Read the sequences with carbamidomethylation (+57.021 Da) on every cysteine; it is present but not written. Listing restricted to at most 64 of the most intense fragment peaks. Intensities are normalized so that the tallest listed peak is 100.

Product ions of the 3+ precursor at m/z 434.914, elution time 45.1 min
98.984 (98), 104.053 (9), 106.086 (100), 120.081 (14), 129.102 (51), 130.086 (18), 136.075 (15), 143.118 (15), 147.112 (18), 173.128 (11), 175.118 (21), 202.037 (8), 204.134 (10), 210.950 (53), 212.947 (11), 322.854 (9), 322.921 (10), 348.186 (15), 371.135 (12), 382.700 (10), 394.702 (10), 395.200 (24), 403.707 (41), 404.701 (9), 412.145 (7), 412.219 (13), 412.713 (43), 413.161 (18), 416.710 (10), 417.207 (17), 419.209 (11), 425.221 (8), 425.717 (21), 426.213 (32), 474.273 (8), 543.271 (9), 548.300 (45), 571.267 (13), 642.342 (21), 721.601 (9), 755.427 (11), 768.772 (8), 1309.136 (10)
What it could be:
#1 VKAEDVIISGSGK [99%]
Chemical formula: C56H99N15O20
Calculated mass: 1301.7191 Da
Share of listed intensity explained: 24%
Backbone bonds with an ion: 6 of 12
Protein's organism: Bacillus atrophaeus
Observed mass: 1301.720 Da
Stretches of unproven order: V1-D5, I8-S9, G10-S11
Annotated peaks: 129.102: y(1)-H2O, 548.300: y(6), 642.342: b(6), 147.112: y(1), 130.086: y(1)-NH3, 417.207: y(5)-H2O, 348.186: y(4), 755.427: b(7), 204.134: y(2), 543.271: b(5)

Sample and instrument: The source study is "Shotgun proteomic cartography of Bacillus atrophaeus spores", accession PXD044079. organism=Bacillus atrophaeus ATCC 9372. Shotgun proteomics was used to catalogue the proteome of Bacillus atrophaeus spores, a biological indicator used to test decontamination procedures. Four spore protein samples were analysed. Cleavage enzyme: trypsin. Spectra were acquired on Q Exactive HF.